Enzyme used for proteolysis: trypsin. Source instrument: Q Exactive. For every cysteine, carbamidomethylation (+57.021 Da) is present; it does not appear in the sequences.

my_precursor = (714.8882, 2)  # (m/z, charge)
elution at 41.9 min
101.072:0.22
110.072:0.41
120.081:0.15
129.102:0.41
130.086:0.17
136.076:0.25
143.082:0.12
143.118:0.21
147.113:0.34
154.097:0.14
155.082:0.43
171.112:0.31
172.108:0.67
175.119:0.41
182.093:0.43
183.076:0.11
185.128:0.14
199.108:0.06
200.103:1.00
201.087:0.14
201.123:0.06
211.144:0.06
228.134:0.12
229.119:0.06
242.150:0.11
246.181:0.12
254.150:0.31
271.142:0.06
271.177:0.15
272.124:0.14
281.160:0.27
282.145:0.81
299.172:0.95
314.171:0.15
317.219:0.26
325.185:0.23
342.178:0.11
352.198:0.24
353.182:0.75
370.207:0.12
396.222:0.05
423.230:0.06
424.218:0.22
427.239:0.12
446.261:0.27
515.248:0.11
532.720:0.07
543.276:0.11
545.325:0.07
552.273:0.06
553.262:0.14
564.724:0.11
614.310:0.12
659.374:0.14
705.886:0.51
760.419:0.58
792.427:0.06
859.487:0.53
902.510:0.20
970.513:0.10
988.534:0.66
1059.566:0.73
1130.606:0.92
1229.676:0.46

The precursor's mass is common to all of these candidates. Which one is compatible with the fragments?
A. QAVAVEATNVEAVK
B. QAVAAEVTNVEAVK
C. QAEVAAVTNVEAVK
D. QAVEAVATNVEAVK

Answer: B

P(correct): 99%
Ion assignments:
m/z 101.07: a1
m/z 129.10: y1-H2O
m/z 130.09: y1-NH3
m/z 143.08: int(AA)
m/z 143.12: int(AV-CO)
m/z 147.11: y1
m/z 171.11: int(AV)
m/z 172.11: a2
m/z 182.09: b2-H2O
m/z 183.08: b2-NH3
m/z 200.10: b2
m/z 201.09: int(AE)
m/z 201.12: int(VT)
m/z 229.12: int(EV)
m/z 242.15: int(AVA)
m/z 246.18: y2
m/z 271.18: a3
m/z 272.12: int(AAE)
m/z 281.16: b3-H2O
m/z 282.15: b3-NH3
m/z 299.17: b3
m/z 317.22: y3
m/z 352.20: b4-H2O
m/z 353.18: b4-NH3
m/z 370.21: b4
m/z 423.23: b5-H2O
m/z 424.22: b5-NH3
m/z 446.26: y4
m/z 545.33: y5
m/z 552.27: b6-H2O
m/z 553.26: b6-NH3
m/z 659.37: y6
m/z 705.89: prec-H2O^2
m/z 760.42: y7
m/z 859.49: y8
m/z 970.51: y9-H2O
m/z 988.53: y9
m/z 1059.57: y10
m/z 1130.61: y11
m/z 1229.68: y12